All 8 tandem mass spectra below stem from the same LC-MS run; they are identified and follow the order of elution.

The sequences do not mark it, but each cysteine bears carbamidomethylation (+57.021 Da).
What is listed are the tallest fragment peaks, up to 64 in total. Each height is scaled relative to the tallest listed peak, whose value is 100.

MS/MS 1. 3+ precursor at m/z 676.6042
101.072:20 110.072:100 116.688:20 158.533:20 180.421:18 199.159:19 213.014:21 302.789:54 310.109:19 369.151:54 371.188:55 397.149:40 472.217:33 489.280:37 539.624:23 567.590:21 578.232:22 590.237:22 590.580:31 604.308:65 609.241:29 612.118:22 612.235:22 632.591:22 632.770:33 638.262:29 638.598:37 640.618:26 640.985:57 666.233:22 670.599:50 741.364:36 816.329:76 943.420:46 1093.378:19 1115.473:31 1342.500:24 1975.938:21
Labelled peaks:
* 489.280 = y4
* 604.308 = y5 +D
* 741.364 = y6 +H
* 371.188 = y6²⁺
* 943.420 = y8 +SD
* 472.217 = y8²⁺
* 1115.473 = y10 +GD
* 816.329 = y15²⁺
* 638.262 = y18³⁺ +SGH
* 397.149 = b4
* 369.151 = a4
* 670.599 = prec-H2O³⁺
* 101.072 = imm(Q)
* 110.072 = imm(H)
* 638.598 = y18³⁺ 13C
Leading candidate: DSGHGDSEQGDSDHDVTNR
How sure: 90%
Modified residues: none
Formula: C76H114N28O38
Observed mass: 2026.791 Da

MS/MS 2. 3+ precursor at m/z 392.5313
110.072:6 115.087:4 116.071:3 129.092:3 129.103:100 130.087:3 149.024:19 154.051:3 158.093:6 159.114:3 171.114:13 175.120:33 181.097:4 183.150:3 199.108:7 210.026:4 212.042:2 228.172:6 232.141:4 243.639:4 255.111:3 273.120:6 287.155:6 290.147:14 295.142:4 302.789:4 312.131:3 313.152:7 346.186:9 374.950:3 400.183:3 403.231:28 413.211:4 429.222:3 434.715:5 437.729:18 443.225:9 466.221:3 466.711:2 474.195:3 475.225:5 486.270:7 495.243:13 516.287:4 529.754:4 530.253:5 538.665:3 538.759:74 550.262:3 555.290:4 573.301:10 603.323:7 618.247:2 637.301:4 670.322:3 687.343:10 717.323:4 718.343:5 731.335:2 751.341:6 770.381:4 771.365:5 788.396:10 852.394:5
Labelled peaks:
* 175.120 = y1 +R
* 232.141 = y2 +G
* 346.186 = y3 +N
* 516.287 = y5 +GL
* 603.323 = y6 +S
* 718.343 = y7 +D
* 437.729 = y8²⁺ +R
* 495.243 = y9²⁺ +D
* 538.759 = y10²⁺ +S
* 717.323 = b7
* 158.093 = y1-NH3
* 529.754 = y10-H2O²⁺
* 159.114 = a2
* 474.195 = int. SDRD
* 530.253 = y10-H2O²⁺ 13C
Leading candidate: VSDRDSGLNGR
How sure: 99%
Modified residues: none
Formula: C45H78N18O19
Observed mass: 1174.572 Da

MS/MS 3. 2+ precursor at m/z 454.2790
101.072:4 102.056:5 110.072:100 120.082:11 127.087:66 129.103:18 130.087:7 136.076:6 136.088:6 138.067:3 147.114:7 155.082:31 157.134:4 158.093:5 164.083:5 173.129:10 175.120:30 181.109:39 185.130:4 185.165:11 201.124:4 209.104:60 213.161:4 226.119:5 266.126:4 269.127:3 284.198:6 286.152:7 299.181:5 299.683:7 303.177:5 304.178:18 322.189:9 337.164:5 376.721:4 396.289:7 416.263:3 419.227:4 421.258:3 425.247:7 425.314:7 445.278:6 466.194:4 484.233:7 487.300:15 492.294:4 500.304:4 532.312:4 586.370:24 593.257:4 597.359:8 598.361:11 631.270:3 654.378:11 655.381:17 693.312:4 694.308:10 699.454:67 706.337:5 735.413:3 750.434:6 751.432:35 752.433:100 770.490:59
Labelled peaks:
* 175.120 = y1 +R
* 303.177 = y2 +Q
* 416.263 = y3 +L
* 487.300 = y4 +A
* 586.370 = y5 +V
* 699.454 = y6 +L
* 770.490 = y7 +A
* 209.104 = b2 +HA
* 322.189 = b3 +L
* 421.258 = b4 +V
* 492.294 = b5 +A
* 158.093 = y1-NH3
* 286.152 = y2-NH3
* 304.178 = b3-H2O
* 181.109 = a2
* 445.278 = prec-H2O²⁺
* 157.134 = int. AL-CO
* 185.130 = int. AL
* 185.165 = int. LV-CO
* 213.161 = int. LV
* 284.198 = int. ALV
* 101.072 = imm(Q)
* 110.072 = imm(H)
Leading candidate: HALVALQR
How sure: 99%
Modified residues: none
Formula: C40H70N14O10
Protein: cGMP-dependent 3',5'-cyclic phosphodiesterase (Pde2a, Q01062)
Observed mass: 906.543 Da

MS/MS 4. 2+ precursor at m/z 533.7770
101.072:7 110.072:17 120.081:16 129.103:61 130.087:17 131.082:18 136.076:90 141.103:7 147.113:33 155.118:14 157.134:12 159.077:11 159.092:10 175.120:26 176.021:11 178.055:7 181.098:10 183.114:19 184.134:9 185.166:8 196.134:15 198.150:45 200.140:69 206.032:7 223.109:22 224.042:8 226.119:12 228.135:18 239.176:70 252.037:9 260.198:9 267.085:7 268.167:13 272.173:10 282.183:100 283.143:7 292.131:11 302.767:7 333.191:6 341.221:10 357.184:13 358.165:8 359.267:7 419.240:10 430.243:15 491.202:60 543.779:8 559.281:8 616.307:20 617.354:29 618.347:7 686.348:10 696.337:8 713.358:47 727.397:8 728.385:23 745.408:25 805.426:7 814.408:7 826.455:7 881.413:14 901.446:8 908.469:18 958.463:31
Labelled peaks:
* 147.113 = y1 +K
* 260.198 = y2 +I
* 359.267 = y3 +V
* 617.354 = y5 +EE
* 745.408 = y6 +Q
* 908.469 = y7 +Y
* 159.077 = b2 +AS
* 129.103 = y1-H2O
* 130.087 = y1-NH3
* 727.397 = y6-H2O
* 728.385 = y6-NH3
* 131.082 = a2
* 358.165 = int. EEV
* 101.072 = imm(Q)
* 136.076 = imm(Y)
Leading candidate: ASYQEEVIK
How sure: 99%
Modified residues: none
Formula: C47H75N11O17
Protein: Adenylate cyclase type 9 (Adcy9, M0R5U4)
Observed mass: 1065.539 Da

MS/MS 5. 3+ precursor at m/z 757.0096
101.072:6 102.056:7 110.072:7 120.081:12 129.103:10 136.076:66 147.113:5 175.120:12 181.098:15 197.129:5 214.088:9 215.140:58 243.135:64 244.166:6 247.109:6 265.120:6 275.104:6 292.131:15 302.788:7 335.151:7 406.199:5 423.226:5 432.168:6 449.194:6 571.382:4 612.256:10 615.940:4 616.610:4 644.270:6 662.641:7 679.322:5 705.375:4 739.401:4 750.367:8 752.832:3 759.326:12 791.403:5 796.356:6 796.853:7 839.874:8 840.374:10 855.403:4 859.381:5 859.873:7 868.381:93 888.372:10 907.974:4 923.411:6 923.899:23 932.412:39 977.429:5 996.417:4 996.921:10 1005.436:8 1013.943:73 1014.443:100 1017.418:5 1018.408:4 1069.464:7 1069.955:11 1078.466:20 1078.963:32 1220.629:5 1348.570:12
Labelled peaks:
* 175.120 = y1 +R
* 335.151 = y2 +C
* 449.194 = y3 +N
* 612.256 = y4 +Y
* 759.326 = y5 +F
* 888.372 = y6 +E
* 1017.418 = y7 +E
* 1348.570 = y10 +PAY
* 752.832 = y11²⁺ +R
* 796.356 = y12²⁺ +S
* 839.874 = y13²⁺ +S
* 868.381 = y14²⁺ +G
* 932.412 = y15²⁺ +Q
* 1013.943 = y16²⁺ +Y
* 1078.466 = y17²⁺ +E
* 243.135 = b2 +IE
* 406.199 = b3 +Y
* 432.168 = y3-NH3
* 859.381 = y14-H2O²⁺
* 859.873 = y14-NH3²⁺
* 923.411 = y15-H2O²⁺
* 923.899 = y15-NH3²⁺
* 1005.436 = y16-NH3²⁺
* 1069.464 = y17-H2O²⁺
* 1069.955 = y17-NH3²⁺
* 215.140 = a2
* 292.131 = int. YQ
* 101.072 = imm(Q)
* 102.056 = imm(E)
* 120.081 = imm(F)
* 136.076 = imm(Y)
* 796.853 = y12²⁺ 13C
* 840.374 = y13²⁺ 13C
* 1014.443 = y16²⁺ 13C
* 1078.963 = y17²⁺ 13C
Leading candidate: IEYQGSSRPAYEEFYNCR
How sure: 99%
Modified residues: only the fixed ones
Formula: C99H141N27O33S
Observed mass: 2268.007 Da

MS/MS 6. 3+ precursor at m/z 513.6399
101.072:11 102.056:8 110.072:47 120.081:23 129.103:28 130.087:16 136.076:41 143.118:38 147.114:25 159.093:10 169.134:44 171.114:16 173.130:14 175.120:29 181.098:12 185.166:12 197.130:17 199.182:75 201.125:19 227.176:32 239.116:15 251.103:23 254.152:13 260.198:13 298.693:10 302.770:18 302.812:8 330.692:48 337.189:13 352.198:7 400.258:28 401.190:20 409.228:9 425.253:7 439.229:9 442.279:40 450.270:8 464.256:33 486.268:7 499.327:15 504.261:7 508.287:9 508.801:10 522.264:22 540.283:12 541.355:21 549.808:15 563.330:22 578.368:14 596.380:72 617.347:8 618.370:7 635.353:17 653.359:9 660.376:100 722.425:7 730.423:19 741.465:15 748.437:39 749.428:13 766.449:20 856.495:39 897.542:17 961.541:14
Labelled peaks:
* 147.114 = y1 +K
* 260.198 = y2 +I
* 464.256 = y4 +GM(ox)
* 563.330 = y5 +V
* 660.376 = y6 +P
* 330.692 = y6²⁺
* 961.541 = y9 +STI
* 549.808 = y10²⁺ +H
* 227.176 = b2 +IL
* 578.368 = b5 +LTH
* 766.449 = b7 +ST
* 129.103 = y1-H2O
* 130.087 = y1-NH3
* 400.258 = y4-CH4SO
* 499.327 = y5-CH4SO
* 596.380 = y6-CH4SO
* 298.693 = y6-CH4SO²⁺
* 856.495 = y8-H2O
* 897.542 = y9-CH4SO
* 748.437 = b7-H2O
* 199.182 = a2
* 254.152 = int. PVG
* 352.198 = int. LTH
* 401.190 = int. PVGM(ox)
* 439.229 = int. LTHS
* 110.072 = imm(H)
Leading candidate: ILLTHSTIPVGM(ox)IK
How sure: 99%
Modified residues: oxidation on M12
Formula: C70H123N17O19S
Observed mass: 1537.898 Da

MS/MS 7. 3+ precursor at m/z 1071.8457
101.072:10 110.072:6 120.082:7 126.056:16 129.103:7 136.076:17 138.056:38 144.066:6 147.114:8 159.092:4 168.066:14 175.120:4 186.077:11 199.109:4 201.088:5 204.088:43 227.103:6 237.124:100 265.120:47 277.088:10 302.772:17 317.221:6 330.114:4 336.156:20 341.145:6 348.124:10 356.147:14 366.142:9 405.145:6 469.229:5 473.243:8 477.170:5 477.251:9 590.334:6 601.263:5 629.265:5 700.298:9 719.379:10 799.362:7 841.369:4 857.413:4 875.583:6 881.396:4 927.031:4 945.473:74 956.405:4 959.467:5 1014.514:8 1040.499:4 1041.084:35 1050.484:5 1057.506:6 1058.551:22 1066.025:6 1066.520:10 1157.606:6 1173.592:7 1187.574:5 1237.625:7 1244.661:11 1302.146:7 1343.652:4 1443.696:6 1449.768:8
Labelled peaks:
* 147.114 = y1 +K
* 317.221 = y3 +AV
* 477.251 = y4 +C
* 590.334 = y5 +L
* 719.379 = y6 +E
* 945.473 = y8 +PE
* 473.243 = y8²⁺
* 1058.551 = y9 +L
* 1244.661 = y11 +SV
* 1066.025 = y19²⁺
* 265.120 = b2 +TY
* 336.156 = b3 +A
* 129.103 = y1-H2O
* 1057.506 = y19-NH3²⁺
* 237.124 = a2
* 199.109 = int. PE-CO
* 201.088 = int. AE
* 227.103 = int. PE
* 277.088 = int. EM(ox)
* 330.114 = int. AEM(ox)-H2O
* 348.124 = int. AEM(ox)
* 356.147 = int. PEE
* 405.145 = int. M(ox)EQ
* 469.229 = int. LPEE
* 477.170 = int. AEM(ox)E
* 629.265 = int. PEELC
* 700.298 = int. PEELCA
* 101.072 = imm(Q)
* 110.072 = imm(H)
* 120.082 = imm(F)
* 136.076 = imm(Y)
* 1066.520 = y19²⁺ 13C
Leading candidate: TYAEM(ox)EQTITLDHSEGFSVLPEELCAVK
How sure: 90%
Modified residues: oxidation on M5
Formula: C139H217N33O50S2
Observed mass: 3212.515 Da

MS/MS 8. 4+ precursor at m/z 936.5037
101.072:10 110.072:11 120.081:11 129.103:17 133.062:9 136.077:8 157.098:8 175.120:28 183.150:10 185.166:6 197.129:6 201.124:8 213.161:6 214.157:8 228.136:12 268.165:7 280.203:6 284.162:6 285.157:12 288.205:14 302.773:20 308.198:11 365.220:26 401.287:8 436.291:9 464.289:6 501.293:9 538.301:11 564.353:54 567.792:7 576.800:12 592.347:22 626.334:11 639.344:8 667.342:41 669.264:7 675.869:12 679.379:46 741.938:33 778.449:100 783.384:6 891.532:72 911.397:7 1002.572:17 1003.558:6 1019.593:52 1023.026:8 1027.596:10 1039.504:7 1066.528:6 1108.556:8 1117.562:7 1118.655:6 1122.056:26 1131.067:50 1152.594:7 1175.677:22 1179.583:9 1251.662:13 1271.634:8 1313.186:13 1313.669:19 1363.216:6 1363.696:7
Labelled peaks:
* 175.120 = y1 +R
* 288.205 = y2 +I
* 401.287 = y3 +L
* 564.353 = y4 +Y
* 679.379 = y5 +D
* 778.449 = y6 +V
* 891.532 = y7 +I
* 1019.593 = y8 +Q
* 1118.655 = y9 +V
* 1175.677 = y10 +G
* 741.938 = y13²⁺ +PPI
* 201.124 = b2 +LS
* 538.301 = b5 +TVH
* 667.342 = b6 +E
* 1039.504 = b10
* 1152.594 = b11 +L
* 576.800 = b11²⁺
* 1251.662 = b12 +V
* 626.334 = b12²⁺
* 675.869 = b13²⁺ +V
* 1023.026 = b18²⁺
* 1066.528 = b19²⁺ +S
* 1131.067 = b20²⁺ +E
* 1179.583 = b21²⁺ +P
* 1002.572 = y8-NH3
* 501.293 = y8-H2O²⁺
* 284.162 = b3-H2O
* 567.792 = b11-H2O²⁺
* 1122.056 = b20-H2O²⁺
* 639.344 = a6
* 129.103 = int. GV-CO
* 157.098 = int. GV
* 185.166 = int. LV-CO
* 213.161 = int. LV
* 228.136 = int. VQ
* 268.165 = int. PIG
* 285.157 = int. GVQ
* 308.198 = int. PPI
* 365.220 = int. PPIG
* 464.289 = int. PPIGV
* 592.347 = int. PPIGVQ
* 101.072 = imm(Q)
* 110.072 = imm(H)
* 136.077 = imm(Y)
Leading candidate: LSTVHEPSSTLVVLEWEHSEPPIGVQIVDYLIR
How sure: 99%
Modified residues: none
Formula: C171H268N42O52
Protein: RCG46046 (Astn1, A6ID38)
Observed mass: 3741.986 Da

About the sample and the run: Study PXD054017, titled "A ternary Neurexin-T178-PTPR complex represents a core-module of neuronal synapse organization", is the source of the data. The study covers Mus musculus and Rattus norvegicus. Protease for the digest: trypsin. Peptides were fragmented with HCD.